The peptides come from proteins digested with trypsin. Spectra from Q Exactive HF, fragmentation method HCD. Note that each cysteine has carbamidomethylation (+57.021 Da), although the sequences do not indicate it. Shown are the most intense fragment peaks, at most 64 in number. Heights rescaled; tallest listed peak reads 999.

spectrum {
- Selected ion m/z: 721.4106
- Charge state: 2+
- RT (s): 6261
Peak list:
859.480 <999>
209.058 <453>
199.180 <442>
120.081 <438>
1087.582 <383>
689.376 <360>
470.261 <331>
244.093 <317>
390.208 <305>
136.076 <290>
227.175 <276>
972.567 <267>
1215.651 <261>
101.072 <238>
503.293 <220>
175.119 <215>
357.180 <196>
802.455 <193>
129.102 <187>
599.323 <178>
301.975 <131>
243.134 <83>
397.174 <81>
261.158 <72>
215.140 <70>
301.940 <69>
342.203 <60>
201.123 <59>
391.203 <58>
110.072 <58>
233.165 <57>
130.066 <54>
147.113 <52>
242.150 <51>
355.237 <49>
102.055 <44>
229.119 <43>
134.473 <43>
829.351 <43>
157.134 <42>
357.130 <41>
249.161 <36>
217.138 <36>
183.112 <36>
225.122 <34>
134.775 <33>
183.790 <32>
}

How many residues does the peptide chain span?
It contains 12 residues.

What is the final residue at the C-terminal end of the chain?
R, that is, arginine.

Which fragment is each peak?
y1: 175.119
y3: 390.208
y4: 503.293
y5: 689.376
y6: 802.455
y7: 859.480
y8: 972.567
y9: 1087.582
y10: 1215.651
b2: 227.175
b3: 355.237
b4: 470.261
y10-H2O++: 599.323
a2: 199.180
IS-H2O internal: 183.112
IS internal: 201.123
DI internal: 229.119
LQ internal: 242.150
QD internal: 244.093
LQD internal: 357.180
imm. Q: 101.072

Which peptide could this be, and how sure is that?
* LLQDIGLWISQR	0.99

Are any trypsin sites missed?
None.

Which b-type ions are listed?
b2, b3 and b4.